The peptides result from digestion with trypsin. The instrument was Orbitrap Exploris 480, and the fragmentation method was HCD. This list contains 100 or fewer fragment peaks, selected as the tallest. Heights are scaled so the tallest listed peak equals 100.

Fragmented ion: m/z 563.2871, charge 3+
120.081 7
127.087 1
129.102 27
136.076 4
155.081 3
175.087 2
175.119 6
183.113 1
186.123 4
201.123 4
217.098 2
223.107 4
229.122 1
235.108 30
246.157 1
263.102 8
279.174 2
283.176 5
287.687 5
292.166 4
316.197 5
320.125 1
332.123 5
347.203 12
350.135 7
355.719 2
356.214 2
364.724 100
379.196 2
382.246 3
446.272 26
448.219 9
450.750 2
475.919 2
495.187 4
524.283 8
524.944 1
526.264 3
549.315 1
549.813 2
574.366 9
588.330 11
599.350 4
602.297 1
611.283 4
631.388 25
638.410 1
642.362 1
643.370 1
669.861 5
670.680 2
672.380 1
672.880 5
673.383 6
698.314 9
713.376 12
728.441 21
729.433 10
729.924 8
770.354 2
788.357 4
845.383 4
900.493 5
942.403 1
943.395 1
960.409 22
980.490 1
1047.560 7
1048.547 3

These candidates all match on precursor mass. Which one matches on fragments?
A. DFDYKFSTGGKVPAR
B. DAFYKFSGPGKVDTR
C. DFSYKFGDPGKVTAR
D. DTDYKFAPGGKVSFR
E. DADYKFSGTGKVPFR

DFSYKFGDPGKVTAR, listed as C. The matched b and y ions number 4 for A, 1 for B, 22 for C, 2 for D and 1 for E.

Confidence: 99%
Fragment annotation: [(364.724, "y7++"), (235.108, "a2"), (446.272, "y4"), (631.388, "y6"), (960.409, "b8"), (728.441, "y7"), (713.376, "y13++"), (347.203, "y3"), (588.330, "y11++"), (574.366, "y5"), (448.219, "int. KFGD"), (263.102, "b2"), (524.283, "y10++"), (350.135, "b3"), (120.081, "Imm-F"), (1047.560, "y10"), (175.119, "y1"), (332.123, "b3-H2O"), (287.687, "y5++"), (900.493, "y9"), (669.861, "y12++"), (283.176, "int. PGK"), (316.197, "y6++"), (186.123, "int. GK"), (845.383, "b7"), (292.166, "int. YK"), (201.123, "int. VT"), (136.076, "Imm-Y"), (788.357, "b6"), (495.187, "b4-H2O"), (155.081, "int. PG"), (526.264, "int. FSYK"), (382.246, "int. PGKV"), (475.919, "y13+++"), (356.214, "y7-NH3++"), (379.196, "int. SYK"), (355.719, "y7-H2O++"), (770.354, "b6-H2O"), (450.750, "y9++"), (279.174, "y5-NH3++"), (246.157, "y2"), (524.944, "y14+++"), (942.403, "b8-H2O"), (320.125, "int. FGD"), (127.087, "int. PG-CO"), (183.113, "int. VT-H2O")]